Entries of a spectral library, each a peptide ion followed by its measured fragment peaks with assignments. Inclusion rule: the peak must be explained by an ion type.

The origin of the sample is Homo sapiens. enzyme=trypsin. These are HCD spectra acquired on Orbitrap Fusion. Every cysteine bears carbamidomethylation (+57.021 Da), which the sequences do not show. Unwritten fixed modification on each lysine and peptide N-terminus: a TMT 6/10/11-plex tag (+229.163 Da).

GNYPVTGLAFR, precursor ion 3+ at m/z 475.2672
120.080 285 imm. F
136.075 519 imm. Y
158.092 58 y1-NH3
159.076 58 internal TG
171.112 51 internal GL
175.118 214 y1
191.117 67 internal AF-CO
201.123 40 internal VT
219.112 43 internal AF
230.170 755 intact tag
272.161 92 internal TGL
305.161 111 y2-NH3
322.186 41 y2
343.199 49 internal TGLA
373.240 106 a2
393.225 114 y3
401.233 574 b2
536.301 459 a3
563.328 220 y5
564.296 999 b3
664.375 424 y6
732.420 44 a5
760.416 65 b5
763.451 95 y7
Conf.: 99%